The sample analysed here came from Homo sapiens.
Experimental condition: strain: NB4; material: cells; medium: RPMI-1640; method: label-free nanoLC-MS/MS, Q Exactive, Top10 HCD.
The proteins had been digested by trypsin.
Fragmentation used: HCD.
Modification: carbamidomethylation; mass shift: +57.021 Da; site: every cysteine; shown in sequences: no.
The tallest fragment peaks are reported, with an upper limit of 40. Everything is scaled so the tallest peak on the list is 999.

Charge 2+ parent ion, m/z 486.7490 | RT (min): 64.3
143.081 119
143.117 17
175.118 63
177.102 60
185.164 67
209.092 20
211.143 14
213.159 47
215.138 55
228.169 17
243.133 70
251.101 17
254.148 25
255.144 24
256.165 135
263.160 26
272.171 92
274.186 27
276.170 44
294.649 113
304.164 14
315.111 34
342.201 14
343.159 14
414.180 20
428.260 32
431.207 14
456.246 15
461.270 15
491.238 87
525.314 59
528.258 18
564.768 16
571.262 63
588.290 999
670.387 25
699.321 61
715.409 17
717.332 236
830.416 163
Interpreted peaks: 175.118 y(1) +R | 274.186 y(2) +V | 491.238 y(4) +GC | 588.290 y(5) +P | 294.649 y(5) 2+ | 717.332 y(6) +E | 830.416 y(7) +I | 143.081 b(1) +[+43.0058]-V | 256.165 b(2) +I | 571.262 y(5)-NH3 | 228.169 a(2) | 215.138 int IE-CO | 243.133 int IE | 315.111 int PGC | 414.180 int PGCV
Leading candidate: [+43.0058]-VIEPGCVR (0.99)
Elemental formula: C40H69N13O13S | Precursor mass error: -2.5 ppm | Intensity explained: 74% | Protein: DnaJ homolog subfamily A member 2 (DNAJA2, O60884) | Location: 303-310 | Taxon: Homo sapiens